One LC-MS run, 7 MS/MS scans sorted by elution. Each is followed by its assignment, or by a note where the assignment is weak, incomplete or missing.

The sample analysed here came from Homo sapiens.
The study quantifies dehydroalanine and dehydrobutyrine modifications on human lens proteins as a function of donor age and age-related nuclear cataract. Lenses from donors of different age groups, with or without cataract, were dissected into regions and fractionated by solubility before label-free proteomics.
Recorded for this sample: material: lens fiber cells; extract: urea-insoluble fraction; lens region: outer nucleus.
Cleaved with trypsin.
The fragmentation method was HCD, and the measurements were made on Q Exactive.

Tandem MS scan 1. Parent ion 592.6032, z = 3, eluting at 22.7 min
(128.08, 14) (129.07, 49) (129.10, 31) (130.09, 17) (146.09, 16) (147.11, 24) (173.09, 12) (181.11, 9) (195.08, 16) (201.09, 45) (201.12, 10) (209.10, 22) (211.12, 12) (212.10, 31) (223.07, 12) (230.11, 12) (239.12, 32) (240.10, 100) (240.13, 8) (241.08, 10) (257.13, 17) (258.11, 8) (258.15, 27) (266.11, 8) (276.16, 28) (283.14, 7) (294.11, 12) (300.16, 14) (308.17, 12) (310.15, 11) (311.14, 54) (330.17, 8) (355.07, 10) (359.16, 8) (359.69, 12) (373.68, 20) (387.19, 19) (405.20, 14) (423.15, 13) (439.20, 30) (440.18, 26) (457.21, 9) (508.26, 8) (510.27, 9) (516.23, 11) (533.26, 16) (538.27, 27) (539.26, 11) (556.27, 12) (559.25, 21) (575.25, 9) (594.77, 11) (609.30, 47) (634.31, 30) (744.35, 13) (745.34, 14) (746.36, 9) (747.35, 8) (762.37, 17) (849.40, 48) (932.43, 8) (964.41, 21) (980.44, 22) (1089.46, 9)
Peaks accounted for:
- y(1)-18, 129.10
- y(1)-17, 130.09
- y(1), 147.11
- int(AE-28), 173.09
- int(AE), 201.09
- int(QT-18), 212.10
- int(QT), 230.11
- b(2)-18, 239.12
- b(2)-17, 240.10
- b(2), 257.13
- int(QE), 258.11
- y(2)-18, 258.15
- y(2), 276.16
- int(AEV), 300.16
- b(3)-18, 310.15
- b(3)-17, 311.14
- int(TQE), 359.16
- y(3)-18, 387.19
- y(3), 405.20
- b(4)-18, 439.20
- b(4)-17, 440.18
- b(4), 457.21
- y(4)-17, 516.23
- y(4), 533.26
- b(5)-18, 538.27
- y(9)^2, 575.25
- b(6)-18, 609.30
- y(5), 634.31
- y(6)-18, 744.35
- y(6)-17, 745.34
- y(6), 762.37
- y(7), 849.40
Leading candidate: QQAEVAH[+15.9949]M[+15.9949]SQTQEEK (prob. 0.90)
Theoretical neutral mass: 1774.7792 Da | Precursor error: +4.8 ppm | Bonds covered: 10 of 14 | Protein: Phakinin (BFSP2, Q13515)

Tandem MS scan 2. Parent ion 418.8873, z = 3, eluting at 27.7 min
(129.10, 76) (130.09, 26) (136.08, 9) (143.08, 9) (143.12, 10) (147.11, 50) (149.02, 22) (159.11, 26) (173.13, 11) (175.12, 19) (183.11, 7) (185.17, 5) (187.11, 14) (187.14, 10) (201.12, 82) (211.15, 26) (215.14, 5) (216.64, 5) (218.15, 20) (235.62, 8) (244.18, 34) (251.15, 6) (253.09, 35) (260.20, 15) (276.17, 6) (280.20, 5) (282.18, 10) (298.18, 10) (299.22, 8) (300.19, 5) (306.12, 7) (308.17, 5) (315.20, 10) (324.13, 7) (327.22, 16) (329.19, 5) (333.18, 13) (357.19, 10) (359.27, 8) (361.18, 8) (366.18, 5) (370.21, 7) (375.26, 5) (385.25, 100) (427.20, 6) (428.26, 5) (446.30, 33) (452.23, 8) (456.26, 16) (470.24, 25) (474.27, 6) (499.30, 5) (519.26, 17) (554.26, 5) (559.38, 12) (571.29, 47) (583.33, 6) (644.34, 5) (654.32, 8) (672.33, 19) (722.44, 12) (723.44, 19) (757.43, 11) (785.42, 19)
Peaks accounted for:
- y(1)-18, 129.10
- y(1)-17, 130.09
- y(1), 147.11
- y(2)-17, 201.12
- y(2), 218.15
- y(4)^2, 235.62
- a(3), 299.22
- int(HDA), 324.13
- b(3), 327.22
- y(3), 333.18
- int(LHD), 366.18
- a(4), 428.26
- y(4)-18, 452.23
- b(4), 456.26
- y(4), 470.24
- b(9)^2, 519.26
- b(5)-17, 554.26
- b(5), 571.29
- y(5), 583.33
- a(6), 644.34
- b(6)-18, 654.32
- b(6), 672.33
- a(7), 757.43
- b(7), 785.42
Leading candidate: RGLEN[+0.9840]TLHDAK (prob. 0.99)
Theoretical neutral mass: 1253.6364 Da | Precursor error: +2.9 ppm | Bonds covered: 8 of 10 | Protein: Phakinin (BFSP2, Q13515)

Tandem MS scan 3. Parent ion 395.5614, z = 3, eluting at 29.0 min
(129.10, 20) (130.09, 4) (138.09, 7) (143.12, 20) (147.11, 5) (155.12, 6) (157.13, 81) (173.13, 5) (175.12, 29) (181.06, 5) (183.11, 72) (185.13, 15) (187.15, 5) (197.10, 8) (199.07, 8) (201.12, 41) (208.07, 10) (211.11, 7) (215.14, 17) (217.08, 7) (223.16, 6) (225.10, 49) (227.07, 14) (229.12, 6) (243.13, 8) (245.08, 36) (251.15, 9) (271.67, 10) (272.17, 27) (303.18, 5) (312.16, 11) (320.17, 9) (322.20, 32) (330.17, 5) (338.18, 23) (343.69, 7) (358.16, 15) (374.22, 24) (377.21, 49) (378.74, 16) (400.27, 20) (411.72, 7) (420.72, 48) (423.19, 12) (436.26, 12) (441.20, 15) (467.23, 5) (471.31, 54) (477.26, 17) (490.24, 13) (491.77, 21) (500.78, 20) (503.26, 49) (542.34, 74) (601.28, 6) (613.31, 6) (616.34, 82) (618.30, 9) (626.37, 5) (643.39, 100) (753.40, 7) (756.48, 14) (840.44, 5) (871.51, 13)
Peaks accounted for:
- a(2), 157.13
- y(1), 175.12
- b(2), 185.13
- int(IT-28), 187.15
- int(DI-28), 201.12
- int(IT), 215.14
- int(Q[+0.9840]D-28), 217.08
- int(DI), 229.12
- int(LQ[+0.9840]), 243.13
- int(Q[+0.9840]D), 245.08
- y(5)^2, 271.67
- y(2), 272.17
- int(DIT-18), 312.16
- y(6)^2, 322.20
- int(DIT), 330.17
- int(LQ[+0.9840]D), 358.16
- y(7)^2, 378.74
- y(3), 400.27
- y(8)^2, 436.26
- y(4), 471.31
- y(9)-18^2, 491.77
- y(9)^2, 500.78
- y(5), 542.34
- y(6)-17, 626.37
- y(6), 643.39
- y(7), 756.48
- y(8), 871.51
Leading candidate: ALQ[+0.9840]DITAAKPR (prob. 0.99)
Theoretical neutral mass: 1183.6561 Da | Precursor error: +5.3 ppm | Bonds covered: 9 of 10 | Protein: Filensin (BFSP1, Q12934)

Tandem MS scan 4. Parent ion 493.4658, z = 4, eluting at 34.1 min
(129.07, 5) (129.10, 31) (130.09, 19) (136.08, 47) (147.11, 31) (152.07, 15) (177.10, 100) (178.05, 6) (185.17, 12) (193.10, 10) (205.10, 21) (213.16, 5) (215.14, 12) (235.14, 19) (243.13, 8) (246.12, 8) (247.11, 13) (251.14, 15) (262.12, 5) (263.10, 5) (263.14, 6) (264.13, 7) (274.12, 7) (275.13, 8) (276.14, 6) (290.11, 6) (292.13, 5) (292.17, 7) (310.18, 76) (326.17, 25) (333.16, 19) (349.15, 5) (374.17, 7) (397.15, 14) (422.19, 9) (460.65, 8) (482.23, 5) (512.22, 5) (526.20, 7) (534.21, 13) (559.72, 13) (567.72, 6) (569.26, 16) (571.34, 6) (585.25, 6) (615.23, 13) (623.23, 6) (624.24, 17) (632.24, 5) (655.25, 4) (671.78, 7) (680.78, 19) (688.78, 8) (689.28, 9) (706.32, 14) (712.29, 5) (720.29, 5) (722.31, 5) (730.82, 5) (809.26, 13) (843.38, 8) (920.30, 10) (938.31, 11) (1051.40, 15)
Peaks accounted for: nothing assigned
Leading candidate: unassigned

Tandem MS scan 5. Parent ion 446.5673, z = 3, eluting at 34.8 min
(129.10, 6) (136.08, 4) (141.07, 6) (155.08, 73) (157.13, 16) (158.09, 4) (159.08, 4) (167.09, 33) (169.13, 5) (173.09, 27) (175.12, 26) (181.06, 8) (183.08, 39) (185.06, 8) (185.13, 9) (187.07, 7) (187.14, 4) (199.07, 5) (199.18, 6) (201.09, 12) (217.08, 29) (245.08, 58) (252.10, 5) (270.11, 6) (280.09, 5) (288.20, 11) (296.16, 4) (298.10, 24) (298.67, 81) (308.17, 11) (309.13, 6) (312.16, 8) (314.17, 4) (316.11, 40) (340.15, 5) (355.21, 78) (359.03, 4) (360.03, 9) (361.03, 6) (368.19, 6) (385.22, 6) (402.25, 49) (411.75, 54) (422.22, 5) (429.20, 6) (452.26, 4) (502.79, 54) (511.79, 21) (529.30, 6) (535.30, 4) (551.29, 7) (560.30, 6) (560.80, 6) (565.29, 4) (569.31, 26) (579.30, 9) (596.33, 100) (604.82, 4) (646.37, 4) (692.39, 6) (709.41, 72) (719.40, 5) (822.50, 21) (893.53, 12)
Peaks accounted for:
- int(AL-28), 157.13
- y(1)-17, 158.09
- int(AD-28), 159.08
- a(2), 173.09
- y(1), 175.12
- b(2)-18, 183.08
- int(AL), 185.13
- int(AD), 187.07
- b(2), 201.09
- int(DE-28), 217.08
- int(DE), 245.08
- y(2), 288.20
- int(EAL-18), 296.16
- b(3)-18, 298.10
- y(4)^2, 298.67
- int(LH[+57.0215]), 308.17
- int(H[+57.0215]N), 309.13
- int(EAL), 314.17
- b(3), 316.11
- y(5)^2, 355.21
- y(3)-17, 385.22
- y(3), 402.25
- y(6)^2, 411.75
- int(LH[+57.0215]N), 422.22
- int(DEAL), 429.20
- y(8)-18^2, 502.79
- y(8)^2, 511.79
- int(LLH[+57.0215]N), 535.30
- y(9)-18^2, 560.30
- y(9)^2, 569.31
- y(4)-17, 579.30
- y(4), 596.33
- y(10)^2, 604.82
- y(5)-17, 692.39
- y(5), 709.41
- y(6), 822.50
- y(7), 893.53
Leading candidate: EADEALLH[+57.0215]NLR (prob. 0.90)
Theoretical neutral mass: 1336.6735 Da | Precursor error: +4.9 ppm | Bonds covered: 10 of 10 | Protein: Filensin (BFSP1, Q12934)

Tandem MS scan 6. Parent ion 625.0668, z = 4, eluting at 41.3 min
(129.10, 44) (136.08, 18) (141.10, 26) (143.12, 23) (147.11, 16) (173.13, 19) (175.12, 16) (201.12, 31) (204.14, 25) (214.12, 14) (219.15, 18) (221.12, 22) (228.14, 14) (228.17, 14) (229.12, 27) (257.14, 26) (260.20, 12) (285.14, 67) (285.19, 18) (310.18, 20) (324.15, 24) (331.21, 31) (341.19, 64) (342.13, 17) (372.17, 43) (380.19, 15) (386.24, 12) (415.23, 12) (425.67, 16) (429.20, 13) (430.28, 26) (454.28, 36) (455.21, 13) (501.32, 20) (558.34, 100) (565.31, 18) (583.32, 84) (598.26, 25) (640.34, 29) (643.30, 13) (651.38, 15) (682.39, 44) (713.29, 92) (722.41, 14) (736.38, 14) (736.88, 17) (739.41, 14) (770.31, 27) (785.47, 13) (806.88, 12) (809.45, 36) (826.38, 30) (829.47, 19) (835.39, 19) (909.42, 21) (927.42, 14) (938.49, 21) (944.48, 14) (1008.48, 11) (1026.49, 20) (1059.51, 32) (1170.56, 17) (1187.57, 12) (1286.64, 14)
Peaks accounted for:
- y(1)-18, 129.10
- y(1), 147.11
- int(TV-28), 173.13
- int(TV), 201.12
- y(2), 204.14
- y(6)^3, 228.14
- int(DL), 229.12
- a(2), 257.14
- b(2), 285.14
- int(VK[+57.0215]), 285.19
- y(3), 341.19
- int(PED), 342.13
- b(3), 372.17
- int(EIH), 380.19
- int(TVK[+57.0215]), 386.24
- y(7)^2, 415.23
- y(4), 454.28
- b(8)-18^2, 455.21
- y(5)-18, 565.31
- y(5), 583.32
- b(5), 598.26
- y(6), 682.39
- b(6), 713.29
- y(12)^2, 736.38
- y(12)^2 isotope, 736.88
- b(7), 826.38
- y(7), 829.47
- b(8)-18, 909.42
- b(8), 927.42
- y(8), 944.48
- b(9)-18, 1008.48
- b(9), 1026.49
- y(9), 1059.51
- y(10)-17, 1170.56
- y(10), 1187.57
- y(11), 1286.64
Leading candidate: HFSPEDLTVK[+57.0215]VQDDFVEIHGK (prob. 0.90)
Theoretical neutral mass: 2496.2285 Da | Precursor error: +3.8 ppm | Bonds covered: 18 of 20 | Protein: Alpha-crystallin A chain (CRYAA, P02489)

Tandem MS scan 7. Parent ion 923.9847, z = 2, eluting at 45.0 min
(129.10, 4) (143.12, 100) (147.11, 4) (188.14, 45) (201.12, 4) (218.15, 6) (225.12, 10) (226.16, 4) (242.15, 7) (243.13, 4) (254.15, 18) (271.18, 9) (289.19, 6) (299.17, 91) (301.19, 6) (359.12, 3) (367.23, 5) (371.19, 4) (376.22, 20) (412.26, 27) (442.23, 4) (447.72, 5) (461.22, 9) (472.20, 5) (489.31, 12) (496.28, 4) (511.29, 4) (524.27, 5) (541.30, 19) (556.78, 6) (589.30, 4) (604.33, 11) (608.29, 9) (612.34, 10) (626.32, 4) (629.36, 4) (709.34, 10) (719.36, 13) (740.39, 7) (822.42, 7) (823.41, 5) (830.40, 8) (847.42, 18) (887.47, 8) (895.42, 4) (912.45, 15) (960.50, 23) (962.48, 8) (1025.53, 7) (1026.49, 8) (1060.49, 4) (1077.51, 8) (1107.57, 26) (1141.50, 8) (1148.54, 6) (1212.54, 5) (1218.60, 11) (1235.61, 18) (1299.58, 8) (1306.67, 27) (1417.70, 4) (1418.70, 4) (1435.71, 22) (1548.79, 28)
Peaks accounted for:
- y(1)-18, 129.10
- a(1), 143.12
- y(1), 147.11
- y(2)-17, 201.12
- y(2), 218.15
- int(LE-18), 225.12
- int(QL), 242.15
- int(LE), 243.13
- a(2), 271.18
- y(3), 289.19
- b(2), 299.17
- int(QDD), 359.12
- int(QLE), 371.19
- y(4), 376.22
- b(3), 412.26
- int(QLEA), 442.23
- int(LQDD), 472.20
- y(5), 489.31
- b(4)-17, 524.27
- b(4), 541.30
- y(6), 604.33
- b(5), 612.34
- y(7), 719.36
- b(6), 740.39
- y(8)-17, 830.40
- y(8), 847.42
- b(7), 887.47
- y(9), 960.50
- y(10), 1107.57
- y(11)-17, 1218.60
- y(12), 1306.67
- y(13)-18, 1417.70
- y(13)-18 isotope, 1418.70
- y(13), 1435.71
- y(14), 1548.79
Leading candidate: [+57.0215]-LQLEAQFLQDDISAAK (prob. 0.70)